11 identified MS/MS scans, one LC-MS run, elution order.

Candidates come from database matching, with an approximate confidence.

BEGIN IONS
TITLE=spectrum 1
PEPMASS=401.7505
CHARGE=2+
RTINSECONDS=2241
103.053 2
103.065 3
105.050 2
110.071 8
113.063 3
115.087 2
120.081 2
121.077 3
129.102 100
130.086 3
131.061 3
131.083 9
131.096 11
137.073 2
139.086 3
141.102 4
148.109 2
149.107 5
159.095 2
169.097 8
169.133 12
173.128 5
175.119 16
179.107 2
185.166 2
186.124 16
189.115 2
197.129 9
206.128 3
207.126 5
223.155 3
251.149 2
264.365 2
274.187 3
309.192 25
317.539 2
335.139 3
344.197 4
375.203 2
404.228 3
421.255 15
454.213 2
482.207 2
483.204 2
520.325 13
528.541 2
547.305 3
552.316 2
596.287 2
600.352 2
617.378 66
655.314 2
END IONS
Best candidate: GKPVFVR - 99%
Calculated mass: 801.4861 Da
Backbone bonds with an ion: 5 of 6
Residues the ladder does not order: G1-K2
Ions assigned: 617.378: y5+, 309.192: y5++, 186.124: b2+, 175.119: y1+, 421.255: y3+, 520.325: y4+, 169.133: int. PV-CO, 197.129: int. PV, 169.097: b2-NH3+, 344.197: int. PVF, 404.228: y3-NH3+, 274.187: y2+, 600.352: y5-NH3+, 120.081: Imm-F

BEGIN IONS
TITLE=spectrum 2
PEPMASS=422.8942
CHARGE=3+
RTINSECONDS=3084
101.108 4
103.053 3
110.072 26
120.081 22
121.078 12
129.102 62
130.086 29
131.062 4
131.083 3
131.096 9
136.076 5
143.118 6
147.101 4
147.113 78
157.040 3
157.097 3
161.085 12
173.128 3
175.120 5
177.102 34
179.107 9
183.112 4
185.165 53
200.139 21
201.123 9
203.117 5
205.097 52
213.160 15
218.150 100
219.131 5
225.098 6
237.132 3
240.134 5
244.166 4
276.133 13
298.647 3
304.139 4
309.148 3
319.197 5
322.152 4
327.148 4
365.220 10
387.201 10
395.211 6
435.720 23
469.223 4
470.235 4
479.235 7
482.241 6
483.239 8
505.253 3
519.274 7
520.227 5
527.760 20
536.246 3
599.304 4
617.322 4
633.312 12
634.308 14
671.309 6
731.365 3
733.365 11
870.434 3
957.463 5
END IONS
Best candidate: VLPSHVDAETAK - 99%
Calculated mass: 1265.6616 Da
Backbone bonds with an ion: 9 of 11
Residues the ladder does not order: V1-L2, A8-E9
Ions assigned: 218.150: y2+, 147.113: y1+, 129.102: y1-H2O+, 185.165: a2+, 130.086: y1-NH3+, 110.072: Imm-H, 435.720: y8++, 200.139: y2-H2O+, 527.760: y10++, 213.160: b2+, 634.308: y6+, 733.365: y7+, 201.123: y2-NH3+, 519.274: y5+, 479.235: y9++, 225.098: int. SH, 319.197: y3+, 957.463: y9+, 322.152: int. PSH, 470.235: y9-H2O++, 101.108: Imm-K, 304.139: int. PSH-H2O, 870.434: y8+, 536.246: int. PSHVD

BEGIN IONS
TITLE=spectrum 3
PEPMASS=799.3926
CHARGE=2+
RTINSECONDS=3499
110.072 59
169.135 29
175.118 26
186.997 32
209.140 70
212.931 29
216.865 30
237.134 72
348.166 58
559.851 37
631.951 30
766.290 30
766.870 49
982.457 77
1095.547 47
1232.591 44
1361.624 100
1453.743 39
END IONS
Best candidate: HVEHISSYGLGNER - 90%
Calculated mass: 1596.7645 Da
Backbone bonds with an ion: 5 of 13
Protein: glutamine synthetase (LOC112273274, A0A2K1IW52)
Species: Physcomitrium patens
Residues the ladder does not order: H1-V2, S6-E13
Ions assigned: 1361.624: y12+, 982.457: y9+, 237.134: b2+, 209.140: a2+, 110.072: Imm-H, 348.166: b3-H2O+, 1095.547: y10+, 1232.591: y11+, 175.118: y1+

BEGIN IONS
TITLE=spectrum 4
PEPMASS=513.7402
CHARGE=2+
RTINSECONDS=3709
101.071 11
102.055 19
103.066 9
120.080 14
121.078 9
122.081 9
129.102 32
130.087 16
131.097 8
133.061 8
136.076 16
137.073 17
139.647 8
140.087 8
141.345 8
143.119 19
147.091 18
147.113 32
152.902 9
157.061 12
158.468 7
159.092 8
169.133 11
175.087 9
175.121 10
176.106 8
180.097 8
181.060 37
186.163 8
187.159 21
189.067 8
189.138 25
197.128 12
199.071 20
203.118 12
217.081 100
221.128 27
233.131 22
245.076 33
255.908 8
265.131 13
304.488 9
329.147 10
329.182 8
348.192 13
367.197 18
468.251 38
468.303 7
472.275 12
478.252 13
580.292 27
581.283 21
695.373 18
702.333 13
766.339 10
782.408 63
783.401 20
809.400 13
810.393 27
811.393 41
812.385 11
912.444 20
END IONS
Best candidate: DESNITGYK - 95%
Calculated mass: 1025.4666 Da
Backbone bonds with an ion: 5 of 8
Protein: CASP-like protein UU3 (PHYPADRAFT_233235, A9SG36)
Species: Physcomitrium patens
Residues the ladder does not order: D1-E2, N4-I5, G7-Y8
Ions assigned: 217.081: a2+, 782.408: y7+, 468.251: y4+, 245.076: b2+, 129.102: y1-H2O+, 147.113: y1+, 102.055: Imm-E, 367.197: y3+, 695.373: y6+, 130.087: y1-NH3+, 136.076: Imm-Y, 348.192: y6++, 329.182: int. NIT

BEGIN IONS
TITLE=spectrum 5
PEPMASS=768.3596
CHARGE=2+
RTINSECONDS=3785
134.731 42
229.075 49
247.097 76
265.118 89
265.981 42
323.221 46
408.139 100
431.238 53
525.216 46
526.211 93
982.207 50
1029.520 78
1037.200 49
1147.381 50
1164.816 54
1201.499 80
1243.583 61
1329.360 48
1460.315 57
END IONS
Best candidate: YEDVQENQVAANR - 90%
Calculated mass: 1534.7012 Da
Backbone bonds with an ion: 4 of 12
Protein: Coatomer subunit beta (LOC112283599, A9TST3)
Species: Physcomitrium patens
Residues the ladder does not order: Y1-E2, Q5-V9, A10-R13
Ions assigned: 408.139: b3+, 265.118: a2+, 1029.520: y9+, 1243.583: y11+, 431.238: y4+

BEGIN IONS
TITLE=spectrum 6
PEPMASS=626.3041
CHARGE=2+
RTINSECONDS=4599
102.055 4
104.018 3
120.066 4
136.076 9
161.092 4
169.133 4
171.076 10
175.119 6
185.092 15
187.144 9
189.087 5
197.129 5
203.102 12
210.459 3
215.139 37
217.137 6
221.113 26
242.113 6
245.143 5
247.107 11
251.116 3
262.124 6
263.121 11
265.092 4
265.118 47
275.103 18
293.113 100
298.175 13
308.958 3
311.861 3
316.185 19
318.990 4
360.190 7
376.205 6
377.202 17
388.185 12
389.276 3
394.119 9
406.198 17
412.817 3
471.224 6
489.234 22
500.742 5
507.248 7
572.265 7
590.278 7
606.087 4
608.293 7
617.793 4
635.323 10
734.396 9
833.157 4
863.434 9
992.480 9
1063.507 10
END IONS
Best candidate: TSAEEVNQAFR - 90%
Calculated mass: 1250.5891 Da
Backbone bonds with an ion: 6 of 10
Residues the ladder does not order: T1-S2, N7-F10
Ions assigned: 1063.507: y9+, 635.323: y5+, 171.076: b2-H2O+, 863.434: y7+, 992.480: y8+, 734.396: y6+, 175.119: y1+, 242.113: b3-H2O+, 189.087: b2+, 102.055: Imm-E, 617.793: precursor-NH3++, 161.092: a2+

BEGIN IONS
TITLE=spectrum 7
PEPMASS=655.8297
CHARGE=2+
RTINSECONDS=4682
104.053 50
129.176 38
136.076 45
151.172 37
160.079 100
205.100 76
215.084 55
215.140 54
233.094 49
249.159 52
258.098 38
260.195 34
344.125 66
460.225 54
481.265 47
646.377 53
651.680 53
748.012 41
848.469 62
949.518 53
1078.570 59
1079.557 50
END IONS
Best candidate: MTETTTGEVTLK - 90%
Calculated mass: 1309.6435 Da
Backbone bonds with an ion: 5 of 11
Residues the ladder does not order: M1-T2, G7-T10, L11-K12
Ions assigned: 205.100: a2+, 344.125: b3-H2O+, 848.469: y8+, 1078.570: y10+, 215.084: b2-H2O+, 215.140: int. TL, 949.518: y9+, 646.377: y6+, 104.053: Imm-M, 233.094: b2+, 260.195: y2+

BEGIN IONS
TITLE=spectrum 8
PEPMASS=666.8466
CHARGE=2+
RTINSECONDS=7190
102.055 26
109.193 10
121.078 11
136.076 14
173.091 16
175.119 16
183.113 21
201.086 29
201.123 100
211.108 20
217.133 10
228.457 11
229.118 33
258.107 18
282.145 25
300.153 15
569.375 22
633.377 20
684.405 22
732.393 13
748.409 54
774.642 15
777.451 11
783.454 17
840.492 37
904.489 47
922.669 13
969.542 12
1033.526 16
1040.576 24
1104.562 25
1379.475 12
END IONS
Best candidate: EVAEGVDIM[Oxidation]VVR - 99%
Calculated mass: 1331.6755 Da
Backbone bonds with an ion: 6 of 11
Protein: 3-isopropylmalate dehydrogenase (LOC112274636, A0A2K1IMW2)
Species: Physcomitrium patens
Residues the ladder does not order: E1-V2, G5-V6, I8-V11
Ions assigned: 201.123: a2+, 748.409: y6+, 904.489: y8+, 840.492: y8-CH4SO+, 229.118: b2+, 201.086: int. AE, 102.055: a1+, 1104.562: y10+, 282.145: b3-H2O+, 1040.576: y10-CH4SO+, 684.405: y6-CH4SO+, 569.375: y5-CH4SO+, 211.108: b2-H2O+, 633.377: y5+, 258.107: int. AEG, 1033.526: y9+, 175.119: y1+, 173.091: int. AE-CO, 300.153: b3+

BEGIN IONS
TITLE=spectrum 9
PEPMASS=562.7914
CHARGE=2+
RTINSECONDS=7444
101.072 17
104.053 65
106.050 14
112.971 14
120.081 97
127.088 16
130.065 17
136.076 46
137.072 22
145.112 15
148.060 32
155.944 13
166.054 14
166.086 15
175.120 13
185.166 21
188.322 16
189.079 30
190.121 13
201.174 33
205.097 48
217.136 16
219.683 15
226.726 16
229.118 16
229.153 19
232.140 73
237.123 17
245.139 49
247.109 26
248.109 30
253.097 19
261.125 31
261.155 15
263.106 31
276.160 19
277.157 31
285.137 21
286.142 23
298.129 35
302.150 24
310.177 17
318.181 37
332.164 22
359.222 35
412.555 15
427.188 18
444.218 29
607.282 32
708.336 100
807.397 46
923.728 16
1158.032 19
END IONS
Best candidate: FGLVTYPDGR - 99%
Calculated mass: 1123.5662 Da
Backbone bonds with an ion: 7 of 9
Protein: NADP-dependent oxidoreductase domain-containing protein (LOC112279284, A9TBB5)
Species: Physcomitrium patens
Residues the ladder does not order: F1-G2, P7-D8
Ions assigned: 708.336: y6+, 120.081: Imm-F, 232.140: y2+, 205.097: b2+, 807.397: y7+, 136.076: Imm-Y, 318.181: b3+, 607.282: y5+, 444.218: y4+, 427.188: y4-NH3+, 175.120: y1+

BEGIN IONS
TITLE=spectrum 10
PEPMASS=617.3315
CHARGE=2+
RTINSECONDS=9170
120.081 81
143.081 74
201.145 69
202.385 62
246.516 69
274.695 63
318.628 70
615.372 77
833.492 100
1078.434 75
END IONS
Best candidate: AAEEAFLDLVR - 90%
Calculated mass: 1232.6401 Da
Backbone bonds with an ion: 3 of 10
Residues the ladder does not order: A5-F6, L7-R11
Ions assigned: 833.492: y7+, 120.081: Imm-F, 615.372: y5+, 143.081: b2+

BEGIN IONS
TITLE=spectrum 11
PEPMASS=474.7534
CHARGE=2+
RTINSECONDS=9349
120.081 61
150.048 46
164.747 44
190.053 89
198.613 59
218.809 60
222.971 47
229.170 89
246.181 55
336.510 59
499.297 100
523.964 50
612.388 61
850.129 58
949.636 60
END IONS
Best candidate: [Acetyl]-M[Oxidation]FLGGIPR - 90%
Calculated mass: 947.4899 Da
Backbone bonds with an ion: 3 of 7
Residues the ladder does not order: G4-R8
Ions assigned: 499.297: y5+, 190.053: b1+, 612.388: y6+, 120.081: Imm-F

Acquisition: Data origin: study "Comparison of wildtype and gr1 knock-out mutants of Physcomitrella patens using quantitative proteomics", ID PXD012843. Sample organism: Physcomitrium patens. 15N metabolic labelling of protonema, mill homogenisation, SDS extraction, FASP tryptic digestion; nanoLC C18 50 cm gradient on Q Exactive Plus, positive mode, top-12 HCD data-dependent acquisition. Experimental condition: material: protonema; treatment: high light; time: 1 h; mixed genotypes: wild type background (plastid roGFP2 sensor line) and gr1 knockout. Proteolysis: trypsin. Fragmentation technique: HCD.